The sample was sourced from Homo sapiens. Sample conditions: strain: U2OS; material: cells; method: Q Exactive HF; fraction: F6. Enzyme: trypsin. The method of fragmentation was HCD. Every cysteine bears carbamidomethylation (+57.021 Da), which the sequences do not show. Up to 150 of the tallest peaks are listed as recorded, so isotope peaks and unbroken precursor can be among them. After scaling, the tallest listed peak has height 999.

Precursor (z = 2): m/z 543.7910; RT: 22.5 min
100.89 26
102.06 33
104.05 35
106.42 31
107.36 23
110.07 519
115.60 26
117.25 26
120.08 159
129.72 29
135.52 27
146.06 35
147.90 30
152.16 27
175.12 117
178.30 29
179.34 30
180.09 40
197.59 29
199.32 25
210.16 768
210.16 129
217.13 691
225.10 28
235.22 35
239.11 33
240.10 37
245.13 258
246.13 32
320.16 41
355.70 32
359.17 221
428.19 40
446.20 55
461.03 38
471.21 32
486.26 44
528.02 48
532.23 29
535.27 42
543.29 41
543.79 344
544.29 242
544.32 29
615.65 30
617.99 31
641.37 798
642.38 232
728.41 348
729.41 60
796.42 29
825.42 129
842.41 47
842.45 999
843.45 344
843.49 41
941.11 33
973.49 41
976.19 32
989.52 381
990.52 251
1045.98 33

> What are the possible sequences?
PFNSPANLAR, confident

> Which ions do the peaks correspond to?
imm. F at 120.08, y1+ at 175.12, a2+ at 217.13, b2+ at 245.13, b2+ M+1 at 246.13, y7-H2O++ at 355.70, b3+ at 359.17, b4-H2O+ at 428.19, b4+ at 446.20, y9-H2O++ at 486.26, parent-NH3++ at 535.27, parent++ at 543.79, parent++ M+1 at 544.29, y6+ at 641.37, y6+ M+1 at 642.38, y7+ at 728.41, y7+ M+1 at 729.41, y8-NH3+ at 825.42, y8+ at 842.45, y8+ M+1 at 843.45, y9+ at 989.52, y9+ M+1 at 990.52

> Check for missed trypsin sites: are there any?
No, none.

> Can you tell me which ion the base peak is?
The identity of the m/z 842.45 peak is y8+: the last 8 residues (NSPANLAR), charge 1+.